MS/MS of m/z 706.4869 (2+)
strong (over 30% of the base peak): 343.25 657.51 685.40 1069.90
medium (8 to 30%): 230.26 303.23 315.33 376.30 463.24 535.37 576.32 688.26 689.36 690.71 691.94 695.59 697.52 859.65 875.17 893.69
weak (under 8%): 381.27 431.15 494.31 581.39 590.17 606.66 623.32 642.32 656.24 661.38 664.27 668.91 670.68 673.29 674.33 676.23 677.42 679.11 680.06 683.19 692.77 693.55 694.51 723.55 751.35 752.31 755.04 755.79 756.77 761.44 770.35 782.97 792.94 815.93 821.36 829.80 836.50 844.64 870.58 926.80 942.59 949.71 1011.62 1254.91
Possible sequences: {"[TMT6plex]-IPIK[Acetyl]LISK[TMT6plex]": "99%"}
Molecular formula: C62[13C]8H124N12[15N]2O15
Calculated mass: 1410.9580 Da
Precursor error: +0.9 ppm
Backbone bonds with an ion: 6 of 7
Protein match: E3 ubiquitin-protein ligase Hakai (CBLL1, Q75N03)
Residues: 26-33
Measured neutral mass: 1410.959 Da
Residues the ladder does not order: P2-I3
Matched peaks:
315.33,a1
343.25,b1
376.30,y1
463.24,y2
535.37,b3-H2O or y7++
576.32,y3
689.36,y4
695.59,a4
697.52,precursor-H2O++
723.55,b4
836.50,b5
859.65,y5
949.71,b6
1069.90,y7

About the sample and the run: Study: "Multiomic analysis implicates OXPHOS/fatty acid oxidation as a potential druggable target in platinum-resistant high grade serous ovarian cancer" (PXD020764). The sample material stems from Homo sapiens. Sample details: material: cells; health: high grade serous ovarian cancer; extract: acetyl-lysine peptide enrichment (acetylome); multiplexed conditions: cell line pairs (platinum-sensitive and resistant), carboplatin 8 h, 24 h or vehicle, plus bridge channel. The digestion used trypsin. Acquisition: CID on Orbitrap Fusion. Low-resolution MS/MS; allow 0.5 m/z on fragment masses.